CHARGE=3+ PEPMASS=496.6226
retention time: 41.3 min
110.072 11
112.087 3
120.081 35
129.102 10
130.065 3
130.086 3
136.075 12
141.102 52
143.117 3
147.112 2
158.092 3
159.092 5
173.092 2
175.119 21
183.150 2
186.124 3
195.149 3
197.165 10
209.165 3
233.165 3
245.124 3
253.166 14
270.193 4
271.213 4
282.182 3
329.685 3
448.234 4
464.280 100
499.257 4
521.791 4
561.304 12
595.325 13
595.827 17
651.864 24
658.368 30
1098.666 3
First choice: (+57.02)-KLFDIRPIWSR 0.70 / K(+57.02)LFDIRPIWSR 0.20
Neutral mass: 1486.846 Da
Peak identities (top candidate):
mz,ion
112.087,immonium R-NH3
120.081,immonium F
141.102,b2-H2O 2+
158.092,y1-NH3
159.092,immonium W
175.119,y1
186.124,b1
245.124,y2-NH3
270.193,internal-IR
271.213,a2
282.182,b2-NH3
329.685,y5 2+
448.234,y3
464.280,b7 2+
521.791,y8 2+
561.304,b4
595.325,y9 2+
595.827,y9 2+ 13C
651.864,y10 2+
658.368,y5

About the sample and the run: The sample comes from Homo sapiens. Conditions of this sample: strain: HEK293T; material: cells; treatment: paclitaxel (mitotic arrest); time: mitosis; medium: DMEM with 10% fetal bovine serum; extract: anti-FLAG immunoprecipitation, in-gel digest. The enzyme used for digestion was trypsin. The measurements used Q Exactive HF as the mass spectrometer and HCD for fragmentation.